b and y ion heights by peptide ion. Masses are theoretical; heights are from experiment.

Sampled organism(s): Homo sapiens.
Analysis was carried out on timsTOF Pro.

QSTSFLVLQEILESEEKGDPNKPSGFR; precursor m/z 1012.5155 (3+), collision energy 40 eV
{216.098, 923} [b2];{404.178, 691} [b4];{451.746, 444} [y8²⁺]
{551.246, 252} [b5];{563.294, 636} [y5];{664.330, 999} [b6]
{730.860, 308} [y13²⁺];{763.398, 161} [b7];{805.432, 343} [y7]
{876.483, 146} [b8];{902.484, 414} [y8];{951.981, 555} [y17²⁺]
{1016.503, 232} [y18²⁺];{1017.511, 177} [y9];{1074.533, 50} [y10]
{1080.532, 545} [y19²⁺];{1137.074, 308} [y20²⁺];{1186.608, 605} [y21²⁺]
{1243.150, 318} [y22²⁺];{1360.201, 363} [y24²⁺];{1410.724, 313} [y25²⁺]

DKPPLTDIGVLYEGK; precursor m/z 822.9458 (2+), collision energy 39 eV
{244.129, 571} [b2];{341.182, 495} [b3];{496.240, 856} [y4]
{551.319, 630} [b5];{609.324, 697} [y5];{652.366, 613} [b6]
{765.414, 495} [y7];{767.393, 336} [b7];{878.498, 151} [y8]
{880.477, 999} [b8];{993.525, 512} [y9];{1036.567, 571} [b10]
{1094.573, 512} [y10];{1149.651, 344} [b11];{1304.710, 479} [y12]
{1401.762, 185} [y13]

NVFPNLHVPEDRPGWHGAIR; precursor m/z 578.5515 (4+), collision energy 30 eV
{416.262, 274} [y4];{525.291, 274} [y9²⁺];{553.320, 759} [y5]
{582.805, 440} [y10²⁺];{685.367, 243} [b6];{695.852, 999} [y12²⁺]
{739.400, 249} [y6];{745.387, 163} [y13²⁺];{813.916, 270} [y14²⁺]
{822.426, 264} [b7];{870.458, 212} [y15²⁺];{893.474, 169} [y8]
{927.480, 707} [y16²⁺];{1049.575, 412} [y9];{1147.589, 132} [b10]

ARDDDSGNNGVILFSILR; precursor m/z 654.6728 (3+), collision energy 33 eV
{288.203, 520} [y2];{458.199, 407} [b4];{501.697, 520} [b10²⁺]
{573.226, 604} [b5];{635.388, 467} [y5];{748.472, 526} [y6]
{831.323, 574} [b8];{861.556, 72} [y7];{960.624, 275} [y8]
{1002.387, 999} [b10];{1101.456, 568} [b11]

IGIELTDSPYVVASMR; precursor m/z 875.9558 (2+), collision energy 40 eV
{284.197, 649} [b3];{393.191, 375} [y3];{413.239, 999} [b4]
{464.229, 556} [y4];{526.324, 450} [b5];{563.297, 368} [y5]
{627.371, 524} [b6];{742.398, 687} [b7];{829.430, 462} [b8]
{922.482, 425} [y8];{1009.514, 506} [y9];{1124.541, 493} [y10]
{1188.615, 575} [b11];{1225.588, 412} [y11];{1338.672, 462} [y12]
{1358.720, 187} [b13]

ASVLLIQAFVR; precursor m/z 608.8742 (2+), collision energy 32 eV
{258.145, 666} [b3];{274.187, 542} [y2];{371.229, 388} [b4]
{421.256, 99} [y3];{492.293, 472} [y4];{597.397, 368} [b6]
{620.352, 601} [y5];{733.436, 581} [y6];{846.520, 999} [y7]
{959.604, 184} [y8];{1042.630, 328} [b10];{1058.672, 268} [y9]

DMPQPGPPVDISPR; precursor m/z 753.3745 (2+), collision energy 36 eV
{359.204, 447} [y3];{472.186, 652} [b4];{472.288, 678} [y4]
{587.315, 510} [y5];{686.383, 468} [y6];{783.436, 242} [y7]
{880.489, 321} [y8];{1034.563, 999} [y10];{1147.545, 479} [b11]
{1162.621, 205} [y11]

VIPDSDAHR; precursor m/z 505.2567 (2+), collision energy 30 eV
{383.215, 350} [y3];{498.242, 275} [y4];{585.274, 176} [y5]
{700.301, 371} [y6];{797.354, 999} [y7]